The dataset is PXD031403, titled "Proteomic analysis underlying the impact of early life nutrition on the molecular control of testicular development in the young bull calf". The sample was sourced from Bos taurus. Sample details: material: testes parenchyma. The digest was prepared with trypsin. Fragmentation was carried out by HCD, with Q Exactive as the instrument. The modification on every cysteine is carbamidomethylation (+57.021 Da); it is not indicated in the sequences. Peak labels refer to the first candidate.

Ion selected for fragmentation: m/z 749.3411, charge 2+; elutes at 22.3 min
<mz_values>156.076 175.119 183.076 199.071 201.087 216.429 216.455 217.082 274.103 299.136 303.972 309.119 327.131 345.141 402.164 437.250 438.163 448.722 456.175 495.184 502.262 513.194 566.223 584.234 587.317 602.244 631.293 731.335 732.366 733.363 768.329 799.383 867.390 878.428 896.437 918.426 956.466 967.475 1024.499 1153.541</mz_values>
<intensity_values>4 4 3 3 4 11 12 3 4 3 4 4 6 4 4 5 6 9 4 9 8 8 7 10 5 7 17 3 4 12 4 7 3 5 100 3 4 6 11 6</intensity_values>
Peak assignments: y5 = 631.293, y7 +PA = 799.383, y8 +P = 896.437, y8++ = 448.722, y9 +A = 967.475, y10 +G = 1024.499, y11 +E = 1153.541, b2 +EA = 201.087, b4 +GS = 345.141, b7 +EGA = 602.244, b10 +PPA = 867.390, y8-H2O = 878.428, b2-H2O = 183.076, b4-H2O = 327.131, b5-H2O = 456.175, b6-H2O = 513.194, b7-H2O = 584.234, int(SE-H2O) = 199.071, int(SE) = 217.082, int(GSE) = 274.103
Best candidate: EAGSEGAPPAPEEEK
ID confidence: very strong
Chemical formula: C62H96N16O27; Monoisotopic mass: 1496.6631 Da; Error: +3.0 ppm; Explained intensity: 66%; Bonds covered: 7 of 14; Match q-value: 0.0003; Organism: Bos taurus; Residues whose order the peaks leave open: E1-A2, G3-S4, P9-A10, P11-K15